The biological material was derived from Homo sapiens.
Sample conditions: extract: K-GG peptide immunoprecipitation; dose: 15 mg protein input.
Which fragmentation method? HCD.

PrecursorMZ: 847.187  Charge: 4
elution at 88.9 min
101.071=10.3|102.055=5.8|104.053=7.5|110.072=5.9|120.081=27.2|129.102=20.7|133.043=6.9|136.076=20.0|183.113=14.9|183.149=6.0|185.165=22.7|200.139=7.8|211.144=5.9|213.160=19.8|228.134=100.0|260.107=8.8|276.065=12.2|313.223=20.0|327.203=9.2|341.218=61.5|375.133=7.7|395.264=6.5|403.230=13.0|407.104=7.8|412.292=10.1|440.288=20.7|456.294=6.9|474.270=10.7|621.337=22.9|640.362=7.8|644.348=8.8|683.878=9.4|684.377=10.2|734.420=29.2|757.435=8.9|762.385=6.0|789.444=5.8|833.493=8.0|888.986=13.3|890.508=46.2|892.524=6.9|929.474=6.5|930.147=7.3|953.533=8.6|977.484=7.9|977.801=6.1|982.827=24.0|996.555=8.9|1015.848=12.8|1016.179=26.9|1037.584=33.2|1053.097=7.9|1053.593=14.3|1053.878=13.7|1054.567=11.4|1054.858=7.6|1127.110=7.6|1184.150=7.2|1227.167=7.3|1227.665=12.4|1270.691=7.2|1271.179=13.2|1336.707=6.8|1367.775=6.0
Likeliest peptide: GAVLVC(+57.02)DMSSNFLSKPVDVSKFGVIFAGAQKN
Estimated probability: 0.90
Formula: C151H241N39O45S2 | Share of listed intensity explained: 51% | Backbone bonds with an ion: 13 of 31 | Species: Homo sapiens | Observed mass: 3384.719 Da | Residues the ladder does not order: G1-V3, D7-M8, N11-F12, S14-K15, P16-V19, K21-G23, V24-N32
Matched peaks: a2 101.07; Imm-M 104.05; Imm-F 120.08; Imm-C(cam) 133.04; a3 200.14; b3 228.13; a4 313.22; b4 341.22; internal-VC(+57.02)D 375.13; internal-C(+57.02)DM 407.10; a5 412.29; b5 440.29; y9++ 474.27; y12++ 640.36; y13++ 683.88; y13++ iso1 684.38; y22+++ 789.44; y17++ 888.99; y26+++ 929.47; y27+++ 982.83; y19++ 996.56; y28+++ 1015.85; y28+++ iso1 1016.18; y20++ 1053.10; y20++ iso1 1053.59; y23++ 1227.17; y23++ iso1 1227.67; y24++ 1270.69